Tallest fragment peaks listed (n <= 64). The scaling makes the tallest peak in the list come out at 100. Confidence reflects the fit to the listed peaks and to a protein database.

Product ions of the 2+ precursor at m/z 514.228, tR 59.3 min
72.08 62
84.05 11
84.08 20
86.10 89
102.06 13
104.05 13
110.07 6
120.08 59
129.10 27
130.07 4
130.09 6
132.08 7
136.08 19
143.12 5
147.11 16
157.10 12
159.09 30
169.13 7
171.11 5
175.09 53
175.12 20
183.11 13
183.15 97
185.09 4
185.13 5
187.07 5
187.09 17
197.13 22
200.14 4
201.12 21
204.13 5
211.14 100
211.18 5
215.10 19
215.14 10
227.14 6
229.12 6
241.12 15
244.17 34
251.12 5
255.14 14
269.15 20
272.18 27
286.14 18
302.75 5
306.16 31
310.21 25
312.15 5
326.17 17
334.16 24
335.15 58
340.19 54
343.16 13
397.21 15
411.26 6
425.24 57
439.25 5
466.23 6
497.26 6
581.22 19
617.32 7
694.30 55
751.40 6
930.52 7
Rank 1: FWLMDC[Carbamidomethyl]R
Estimated confidence: confident, 98%
PTMs: carbamidomethylation on C6; Elemental formula: C46H66N12O11S2; Explained intensity: 29%; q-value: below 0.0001; Protein match: Ankyrin 2, isoform U (Ank2, M9MRX4); Location: 1228-1234; Organism: Drosophila melanogaster; Observed mass: 1026.441 Da; Stretches of unproven order: F1-W2, M4-D5
Fragment ions:
72.08 62 ?
84.05 11 ?
84.08 20 ?
86.10 89 imm(L/I)
102.06 13 ?
104.05 13 imm(M)
110.07 6 ?
120.08 59 imm(F)
129.10 27 ?
130.07 4 ?
130.09 6 ?
132.08 7 ?
136.08 19 ?
143.12 5 ?
147.11 16 ?
157.10 12 ?
159.09 30 imm(W)
169.13 7 ?
171.11 5 ?
175.09 53 ?
175.12 20 y1
183.11 13 ?
183.15 97 ?
185.09 4 ?
185.13 5 ?
187.07 5 ?
187.09 17 ?
197.13 22 ?
200.14 4 ?
201.12 21 ?
204.13 5 ?
211.14 100 ?
211.18 5 ?
215.10 19 ?
215.14 10 ?
227.14 6 ?
229.12 6 ?
241.12 15 ?
244.17 34 ?
251.12 5 ?
255.14 14 ?
269.15 20 ?
272.18 27 ?
286.14 18 ?
302.75 5 ?
306.16 31 a2
310.21 25 ?
312.15 5 ?
326.17 17 ?
334.16 24 b2
335.15 58 y2
340.19 54 ?
343.16 13 ?
397.21 15 ?
411.26 6 ?
425.24 57 ?
439.25 5 ?
466.23 6 ?
497.26 6 ?
581.22 19 y4
617.32 7 ?
694.30 55 y5
751.40 6 ?
930.52 7 ?

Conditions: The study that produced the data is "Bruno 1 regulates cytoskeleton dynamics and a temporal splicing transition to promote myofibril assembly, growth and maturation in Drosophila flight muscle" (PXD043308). In terms of species, the sample is from Drosophila melanogaster. The sample: material: flight muscle. enzyme=trypsin. The measurements used Q Exactive HF as the mass spectrometer and HCD for fragmentation.